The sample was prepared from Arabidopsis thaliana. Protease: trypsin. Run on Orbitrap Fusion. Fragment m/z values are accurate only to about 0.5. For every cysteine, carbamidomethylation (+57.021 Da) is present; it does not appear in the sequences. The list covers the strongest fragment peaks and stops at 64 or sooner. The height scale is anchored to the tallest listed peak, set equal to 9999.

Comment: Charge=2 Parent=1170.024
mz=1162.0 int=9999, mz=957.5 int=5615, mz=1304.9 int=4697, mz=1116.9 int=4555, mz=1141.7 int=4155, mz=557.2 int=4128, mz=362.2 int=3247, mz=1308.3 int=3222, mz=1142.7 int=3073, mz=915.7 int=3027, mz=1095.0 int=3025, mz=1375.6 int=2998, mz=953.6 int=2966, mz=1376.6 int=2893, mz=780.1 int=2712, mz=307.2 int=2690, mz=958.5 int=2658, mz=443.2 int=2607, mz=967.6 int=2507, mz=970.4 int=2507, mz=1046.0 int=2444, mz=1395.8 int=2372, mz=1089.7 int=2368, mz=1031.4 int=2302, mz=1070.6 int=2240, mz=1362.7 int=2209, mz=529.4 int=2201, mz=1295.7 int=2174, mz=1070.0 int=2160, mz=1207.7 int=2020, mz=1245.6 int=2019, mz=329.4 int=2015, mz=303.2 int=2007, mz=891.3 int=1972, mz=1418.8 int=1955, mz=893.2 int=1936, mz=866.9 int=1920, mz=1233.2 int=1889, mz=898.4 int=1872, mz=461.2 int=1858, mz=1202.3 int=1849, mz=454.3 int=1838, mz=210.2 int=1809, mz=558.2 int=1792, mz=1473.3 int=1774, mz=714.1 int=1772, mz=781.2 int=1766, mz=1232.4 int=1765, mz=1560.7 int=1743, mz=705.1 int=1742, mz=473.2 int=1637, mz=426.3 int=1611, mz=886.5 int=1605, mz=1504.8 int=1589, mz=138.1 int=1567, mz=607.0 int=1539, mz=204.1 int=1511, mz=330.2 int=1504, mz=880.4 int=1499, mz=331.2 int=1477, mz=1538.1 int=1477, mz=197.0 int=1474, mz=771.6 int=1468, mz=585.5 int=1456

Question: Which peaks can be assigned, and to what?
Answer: y8 (957.5) | y11 (1304.9) | y10 (1141.7) | y4 (557.2) | b3 (362.2) | y10 13C (1142.7) | y12 (1375.6) | y12 13C (1376.6) | y2 (307.2) | y8 13C (958.5) | b4-H2O (443.2) | y9 (1070.6) | b4 (461.2) | y4 13C (558.2) | y7 (886.5) | y13 (1504.8) | y6 (771.6)

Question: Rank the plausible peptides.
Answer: METVGSETEAYAIADTISYCK, high

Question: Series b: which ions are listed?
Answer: b3 and b4.

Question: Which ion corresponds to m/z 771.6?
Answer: m/z: 771.6 | Ion: y6 | Description: the last 6 residues (TISYCK), charge 1+